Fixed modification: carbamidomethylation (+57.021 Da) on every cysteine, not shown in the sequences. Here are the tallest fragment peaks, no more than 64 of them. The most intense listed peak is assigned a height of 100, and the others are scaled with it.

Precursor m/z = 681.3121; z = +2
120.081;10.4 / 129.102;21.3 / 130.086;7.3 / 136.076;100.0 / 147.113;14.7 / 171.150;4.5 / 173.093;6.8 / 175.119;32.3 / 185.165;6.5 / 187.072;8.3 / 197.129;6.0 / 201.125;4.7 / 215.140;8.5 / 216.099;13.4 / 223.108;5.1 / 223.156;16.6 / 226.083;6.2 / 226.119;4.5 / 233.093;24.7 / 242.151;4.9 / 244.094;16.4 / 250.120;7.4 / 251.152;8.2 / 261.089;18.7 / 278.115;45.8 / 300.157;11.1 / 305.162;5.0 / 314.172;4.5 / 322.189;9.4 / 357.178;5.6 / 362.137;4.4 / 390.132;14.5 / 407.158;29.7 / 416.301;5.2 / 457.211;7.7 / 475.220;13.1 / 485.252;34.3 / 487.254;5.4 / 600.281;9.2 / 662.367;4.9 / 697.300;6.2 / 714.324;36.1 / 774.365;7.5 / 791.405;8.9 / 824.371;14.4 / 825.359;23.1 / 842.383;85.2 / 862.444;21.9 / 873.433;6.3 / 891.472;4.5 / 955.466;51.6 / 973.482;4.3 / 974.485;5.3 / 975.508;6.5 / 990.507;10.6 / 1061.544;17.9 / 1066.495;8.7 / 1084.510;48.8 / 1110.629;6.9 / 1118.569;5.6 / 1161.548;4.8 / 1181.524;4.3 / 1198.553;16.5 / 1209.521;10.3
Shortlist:
* YNEIQNDYFR (very strong)
Modified residues: none
Elemental formula: C61H84N16O20
Matched intensity: 67%
Bond coverage: 9 of 9
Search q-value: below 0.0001
Source protein: 1-phosphatidylinositol 4,5-bisphosphate phosphodiesterase (PLCB1, A0A6J2F781)
Protein's organism: Zalophus californianus
Precursor neutral mass: 1360.610 Da
Labelled peaks: 136.076 = imm Y | 842.383 = y6 | 955.466 = y7 | 1084.510 = y8 | 278.115 = b2 | 714.324 = y5 | 485.252 = y3 | 175.119 = y1 | 407.158 = b3 | 825.359 = y6-NH3 | 261.089 = b2-NH3 | 1198.553 = y9 | 244.094 = int NE | 390.132 = b3-NH3 | 824.371 = y6-H2O | 216.099 = int NE-CO | 120.081 = imm F | 322.189 = y2 | 600.281 = y4 | 1066.495 = y8-H2O | 250.120 = a2 | 226.083 = int NE-H2O | 697.300 = y5-NH3 | 357.178 = int NEI | 305.162 = y2-NH3 | 242.151 = int IQ | 1181.524 = y9-NH3

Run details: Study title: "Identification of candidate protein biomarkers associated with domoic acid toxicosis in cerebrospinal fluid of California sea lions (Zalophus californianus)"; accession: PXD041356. Taxon: Zalophus californianus. Conditions of this sample: material: cerebrospinal fluid; setting: stranded animals in rehabilitation, collected post-mortem. Proteins were digested with trypsin. Tandem mass spectra were obtained on Orbitrap Fusion Lumos.